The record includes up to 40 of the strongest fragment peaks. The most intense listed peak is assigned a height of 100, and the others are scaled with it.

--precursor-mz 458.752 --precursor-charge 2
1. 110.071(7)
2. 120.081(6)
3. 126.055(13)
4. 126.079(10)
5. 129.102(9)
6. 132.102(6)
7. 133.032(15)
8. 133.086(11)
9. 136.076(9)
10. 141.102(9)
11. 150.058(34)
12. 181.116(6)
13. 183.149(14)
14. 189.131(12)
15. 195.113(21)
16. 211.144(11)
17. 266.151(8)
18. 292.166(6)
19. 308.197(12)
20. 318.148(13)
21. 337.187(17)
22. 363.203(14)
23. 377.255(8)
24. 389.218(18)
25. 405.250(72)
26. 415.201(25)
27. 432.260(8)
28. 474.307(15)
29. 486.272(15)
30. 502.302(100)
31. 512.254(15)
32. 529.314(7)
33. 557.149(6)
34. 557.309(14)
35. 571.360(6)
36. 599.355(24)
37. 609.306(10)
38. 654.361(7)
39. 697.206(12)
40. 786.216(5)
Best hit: IPPPPPPAM
Chance of being right: 50%
Not ruled out: LPPPPPPAM, probability 50%
Precursor neutral mass: 915.489 Da
What each peak is (best match): 150.058 (y1) | 183.149 (a2) | 195.113 (int. PP) | 211.144 (b2) | 266.151 (int. PPA) | 292.166 (int. PPP) | 308.197 (b3) | 318.148 (y3) | 363.203 (int. PPPA) | 377.255 (a4) | 389.218 (int. PPPP) | 405.250 (b4) | 415.201 (y4) | 474.307 (a5) | 486.272 (int. PPPPP) | 502.302 (b5) | 512.254 (y5) | 557.309 (int. PPPPPA) | 571.360 (a6) | 599.355 (b6) | 609.306 (y6)

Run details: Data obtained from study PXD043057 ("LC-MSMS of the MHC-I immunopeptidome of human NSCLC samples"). Taxonomy: Homo sapiens. Proteogenomic study of the MHC class I immunopeptidome of primary non-small cell lung cancer tumors, using sample-specific RNA-seq databases to identify MHC I-associated peptides and classify them as mutated or unmutated tumor antigens. All runs are tumor samples from individual patients, some injected twice, with no treatment or control groups. Sample details: material: lung tumor tissue; clinical group: non-small cell lung carcinoma; extract: MHC class I immunoprecipitation (W6/32), eluted peptides. Peptides analyzed as is, no protease digest. Instrument for these spectra: orbitrap.